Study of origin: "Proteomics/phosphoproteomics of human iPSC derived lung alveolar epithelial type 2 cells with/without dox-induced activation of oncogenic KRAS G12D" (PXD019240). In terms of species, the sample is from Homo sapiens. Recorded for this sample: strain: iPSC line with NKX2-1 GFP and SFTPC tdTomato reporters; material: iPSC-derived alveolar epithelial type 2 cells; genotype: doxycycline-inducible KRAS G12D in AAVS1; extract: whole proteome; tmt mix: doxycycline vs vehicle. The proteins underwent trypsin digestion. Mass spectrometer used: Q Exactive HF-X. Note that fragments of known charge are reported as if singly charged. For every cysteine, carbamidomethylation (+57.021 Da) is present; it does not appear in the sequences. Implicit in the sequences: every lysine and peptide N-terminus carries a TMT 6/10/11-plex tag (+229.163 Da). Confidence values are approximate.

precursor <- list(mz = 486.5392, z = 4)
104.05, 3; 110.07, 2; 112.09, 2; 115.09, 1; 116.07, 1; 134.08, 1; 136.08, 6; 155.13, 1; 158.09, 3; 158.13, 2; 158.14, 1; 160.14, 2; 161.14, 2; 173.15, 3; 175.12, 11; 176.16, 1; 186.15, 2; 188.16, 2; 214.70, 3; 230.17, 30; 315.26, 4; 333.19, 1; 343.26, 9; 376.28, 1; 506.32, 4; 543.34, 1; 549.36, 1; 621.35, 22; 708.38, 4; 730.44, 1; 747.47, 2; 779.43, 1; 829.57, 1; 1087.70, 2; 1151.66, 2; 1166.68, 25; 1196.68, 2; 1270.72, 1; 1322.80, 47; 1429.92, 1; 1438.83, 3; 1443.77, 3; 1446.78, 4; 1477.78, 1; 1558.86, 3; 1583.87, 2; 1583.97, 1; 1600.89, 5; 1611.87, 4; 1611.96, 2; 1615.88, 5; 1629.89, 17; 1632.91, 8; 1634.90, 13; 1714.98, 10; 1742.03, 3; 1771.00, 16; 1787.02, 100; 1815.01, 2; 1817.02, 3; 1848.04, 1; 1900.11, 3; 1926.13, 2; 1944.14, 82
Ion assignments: 175.12 = y1, 333.19 = y3, 747.47 = y5, 1322.80 = y8, 1600.89 = y10, 343.26 = b1, 506.32 = b2, 621.35 = b3, 708.38 = b4, 1196.68 = b6, 158.09 = y1-NH3, 730.44 = y5-NH3, 1087.70 = y6-NH3, 1583.87 = y10-NH3, 315.26 = a1, 829.57 = internal KGKG, 104.05 = M immonium, 112.09 = R-NH3 immonium, 136.08 = Y immonium, 230.17 = tag ion
Ranked matches:
- LYDSMKGKGTR, 99%
Modifications: only the fixed ones; Molecular formula: C77[13C]12H150N19[15N]3O23S; Theoretical neutral mass: 1942.1279 Da; Precursor mass error: -0.1 ppm; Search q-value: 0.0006; Precursor neutral mass: 1942.128 Da; Order not fixed by the main ion series: M5-K6, G7-K8, G9-T10